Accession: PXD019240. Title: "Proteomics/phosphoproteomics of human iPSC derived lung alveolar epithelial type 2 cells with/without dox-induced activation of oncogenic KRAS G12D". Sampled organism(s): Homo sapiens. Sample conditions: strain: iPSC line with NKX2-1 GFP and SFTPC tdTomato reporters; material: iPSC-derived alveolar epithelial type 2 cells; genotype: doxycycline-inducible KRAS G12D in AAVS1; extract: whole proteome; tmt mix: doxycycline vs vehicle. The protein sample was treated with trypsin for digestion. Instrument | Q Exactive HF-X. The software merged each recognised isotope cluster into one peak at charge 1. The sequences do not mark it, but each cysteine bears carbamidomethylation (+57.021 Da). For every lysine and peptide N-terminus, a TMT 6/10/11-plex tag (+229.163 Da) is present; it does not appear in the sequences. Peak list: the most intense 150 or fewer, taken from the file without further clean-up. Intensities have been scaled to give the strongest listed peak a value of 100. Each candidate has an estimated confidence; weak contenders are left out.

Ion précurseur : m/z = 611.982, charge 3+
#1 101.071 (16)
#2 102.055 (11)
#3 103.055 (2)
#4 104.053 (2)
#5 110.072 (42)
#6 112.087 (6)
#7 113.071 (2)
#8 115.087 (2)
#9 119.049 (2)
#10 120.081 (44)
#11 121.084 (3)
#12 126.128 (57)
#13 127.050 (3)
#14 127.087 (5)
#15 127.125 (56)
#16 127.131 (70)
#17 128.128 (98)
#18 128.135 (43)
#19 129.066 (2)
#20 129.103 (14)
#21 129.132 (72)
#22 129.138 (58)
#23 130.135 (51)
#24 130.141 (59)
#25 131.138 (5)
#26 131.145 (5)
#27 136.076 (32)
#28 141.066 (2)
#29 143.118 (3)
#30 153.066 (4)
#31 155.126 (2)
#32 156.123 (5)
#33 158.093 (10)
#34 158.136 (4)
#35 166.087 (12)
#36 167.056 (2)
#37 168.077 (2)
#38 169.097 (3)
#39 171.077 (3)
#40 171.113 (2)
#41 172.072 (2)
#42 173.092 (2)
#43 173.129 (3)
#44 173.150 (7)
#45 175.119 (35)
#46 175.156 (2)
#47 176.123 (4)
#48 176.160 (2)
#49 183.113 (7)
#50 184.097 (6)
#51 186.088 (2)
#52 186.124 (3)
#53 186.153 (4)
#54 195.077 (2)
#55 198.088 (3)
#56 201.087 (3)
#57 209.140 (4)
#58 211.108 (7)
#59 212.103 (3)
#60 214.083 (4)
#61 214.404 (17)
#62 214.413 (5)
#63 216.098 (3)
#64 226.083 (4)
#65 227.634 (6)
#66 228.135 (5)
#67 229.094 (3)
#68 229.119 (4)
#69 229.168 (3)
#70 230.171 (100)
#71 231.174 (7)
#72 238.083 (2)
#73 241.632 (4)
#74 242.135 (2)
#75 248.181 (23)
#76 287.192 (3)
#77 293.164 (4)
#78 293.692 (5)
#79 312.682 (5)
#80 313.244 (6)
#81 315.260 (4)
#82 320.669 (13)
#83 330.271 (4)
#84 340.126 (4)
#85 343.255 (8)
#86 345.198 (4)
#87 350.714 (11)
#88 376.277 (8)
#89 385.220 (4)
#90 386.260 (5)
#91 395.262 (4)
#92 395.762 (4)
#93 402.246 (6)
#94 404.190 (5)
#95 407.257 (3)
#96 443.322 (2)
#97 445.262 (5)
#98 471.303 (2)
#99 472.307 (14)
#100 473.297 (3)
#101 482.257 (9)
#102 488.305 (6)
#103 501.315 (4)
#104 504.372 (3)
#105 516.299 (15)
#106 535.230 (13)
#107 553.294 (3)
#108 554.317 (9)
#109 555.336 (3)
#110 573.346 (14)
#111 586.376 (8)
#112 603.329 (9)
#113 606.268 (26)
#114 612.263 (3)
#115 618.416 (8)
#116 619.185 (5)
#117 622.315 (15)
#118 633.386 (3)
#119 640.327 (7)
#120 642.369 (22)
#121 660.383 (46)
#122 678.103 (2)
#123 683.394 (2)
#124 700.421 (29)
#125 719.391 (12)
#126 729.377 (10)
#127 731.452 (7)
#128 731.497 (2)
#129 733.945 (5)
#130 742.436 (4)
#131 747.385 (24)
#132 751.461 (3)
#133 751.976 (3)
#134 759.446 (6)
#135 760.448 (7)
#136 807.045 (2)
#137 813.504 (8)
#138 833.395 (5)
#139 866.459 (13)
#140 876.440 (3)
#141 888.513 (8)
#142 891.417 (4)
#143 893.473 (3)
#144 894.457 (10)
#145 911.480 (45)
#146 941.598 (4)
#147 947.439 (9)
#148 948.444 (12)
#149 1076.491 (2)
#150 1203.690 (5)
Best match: LETSVQGGGGLAMNDR - 0.99
Chemical formula: C72[13C]4H129N22[15N]O27S
Intensity explained: 54%
Organism: Homo sapiens
Precursor neutral mass: 1832.924 Da
Ions assigned:
101.071	imm Q
102.055	imm E
104.053	imm M
112.087	imm R-NH3
126.128	reporter ion
127.125	reporter ion
127.131	reporter ion
128.128	reporter ion
128.135	reporter ion
129.132	reporter ion
129.138	reporter ion
130.135	reporter ion
130.141	reporter ion
131.138	reporter ion
131.145	reporter ion
158.093	y1-NH3
175.119	y1
176.123	y1 13C
230.171	whole tag
231.174	whole tag 13C
315.260	a1
343.255	b1
404.190	y3
535.230	y4
555.336	b3-H2O
573.346	b3
606.268	y5
642.369	b4-H2O
660.383	b4
731.452	a5
759.446	b5
833.395	y8
947.439	y10